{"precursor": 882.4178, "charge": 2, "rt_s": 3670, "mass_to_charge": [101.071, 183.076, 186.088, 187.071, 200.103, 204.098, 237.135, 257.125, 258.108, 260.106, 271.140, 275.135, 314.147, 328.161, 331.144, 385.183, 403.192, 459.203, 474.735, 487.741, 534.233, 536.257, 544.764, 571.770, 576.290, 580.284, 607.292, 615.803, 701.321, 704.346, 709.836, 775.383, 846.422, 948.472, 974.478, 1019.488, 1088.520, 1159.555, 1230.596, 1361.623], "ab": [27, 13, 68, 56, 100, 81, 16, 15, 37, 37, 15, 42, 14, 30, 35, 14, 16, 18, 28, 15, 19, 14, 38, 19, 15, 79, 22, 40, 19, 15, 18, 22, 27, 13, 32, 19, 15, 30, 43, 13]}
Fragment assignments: y_2 (204.098), y_3 (275.135), y_5 (403.192), y_6 (534.233), b_5 (576.290), b_6 (704.346), b_7 (775.383), b_8 (846.422), b_9 (974.478), b_9 2+ (487.741), b_10 (1088.520), b_10 2+ (544.764), b_11 (1159.555), b_11 2+ (580.284), b_12 (1230.596), b_12 2+ (615.803), b_13 (1361.623), b_14 2+ (709.836), y_2-H2O (186.088), y_2-NH3 (187.071), y_3-H2O (257.125), y_3-NH3 (258.108), y_4-H2O (328.161), b_10-NH3 2+ (536.257), b_11-NH3 2+ (571.770), b_12-NH3 2+ (607.292), b_14-NH3 2+ (701.321), internal-QA (200.103), internal-HV (237.135), internal-AMG (260.106), internal-QAA (271.140), internal-AQN (314.147), internal-AAMG (331.144), internal-AAQN (385.183), immonium Q (101.071)
Putative IDs:
1. NPHVQQAAQNAAMGAAQG 99%
Calculated monoisotopic mass: 1762.8169 Da
Precursor error: +2.3 ppm
Stretches of unproven order: N1-Q5, Q17-G18

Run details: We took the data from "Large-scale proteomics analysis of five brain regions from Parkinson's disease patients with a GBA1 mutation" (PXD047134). Sample organism: Homo sapiens. Experimental condition: material: brain tissue; clinical group: idiopathic Parkinson's disease. The proteins underwent trypsin digestion. The instrument was Q Exactive HF, and the fragmentation method was HCD.